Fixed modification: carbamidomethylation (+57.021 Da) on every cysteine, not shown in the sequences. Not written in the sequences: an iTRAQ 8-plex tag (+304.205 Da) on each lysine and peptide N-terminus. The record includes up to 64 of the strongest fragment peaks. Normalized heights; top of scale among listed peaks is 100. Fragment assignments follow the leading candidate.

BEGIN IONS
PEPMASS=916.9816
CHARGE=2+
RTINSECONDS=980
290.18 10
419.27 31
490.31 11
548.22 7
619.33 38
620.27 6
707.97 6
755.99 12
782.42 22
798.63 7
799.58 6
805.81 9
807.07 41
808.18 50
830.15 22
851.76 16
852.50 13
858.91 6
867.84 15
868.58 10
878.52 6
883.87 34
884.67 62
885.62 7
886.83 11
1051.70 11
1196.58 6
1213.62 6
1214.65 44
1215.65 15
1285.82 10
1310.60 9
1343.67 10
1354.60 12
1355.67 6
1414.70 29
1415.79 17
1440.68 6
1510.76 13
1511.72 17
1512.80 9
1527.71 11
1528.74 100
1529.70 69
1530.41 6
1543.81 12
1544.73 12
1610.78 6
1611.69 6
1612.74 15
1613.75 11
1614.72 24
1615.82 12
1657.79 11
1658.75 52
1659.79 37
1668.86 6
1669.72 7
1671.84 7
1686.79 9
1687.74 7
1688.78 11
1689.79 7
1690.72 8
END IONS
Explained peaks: 290.18 [y2 +DR] | 548.22 [y4 +EE] | 782.42 [y6 +YA] | 1214.65 [y7 +K] | 1343.67 [y8 +E] | 1414.70 [y9 +A] | 490.31 [b2 +NA] | 1051.70 [b4 +EK] | 1285.82 [b6 +YA] | 1543.81 [b8 +EE] | 1658.75 [b9 +D] | 830.15 [b9^2+] | 1196.58 [y7-18] | 419.27 [b1 or y3] | 619.33 [b3 or y5] | 1215.65 [y7 M+1] | 1415.79 [y9 M+1] | 1544.73 [b8 M+1] | 1659.79 [b9 M+1]
Ranking:
  NAEKYAEEDR [99%]
Elemental formula: C64[13C]14H125N21[15N]2O27 | Theoretical neutral mass: 1831.9526 Da | Error: -2.1 ppm | Source protein: Stress-70 protein, mitochondrial (Hspa9, P48721) | Residues: 564-573 | Stretches of unproven order: Y5-A6

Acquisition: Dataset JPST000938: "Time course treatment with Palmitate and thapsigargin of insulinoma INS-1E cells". The sample was taken from Rattus rattus. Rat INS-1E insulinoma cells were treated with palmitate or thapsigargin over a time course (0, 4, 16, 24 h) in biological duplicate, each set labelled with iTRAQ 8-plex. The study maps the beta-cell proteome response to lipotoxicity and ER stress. Recorded for this sample: material: INS-1E insulinoma cells; strain: INS-1E. Proteolysis: trypsin. Mass spectrometer LTQ Orbitrap Velos, fragmentation CID. Fragments were measured at unit resolution, so match them within 0.5 m/z.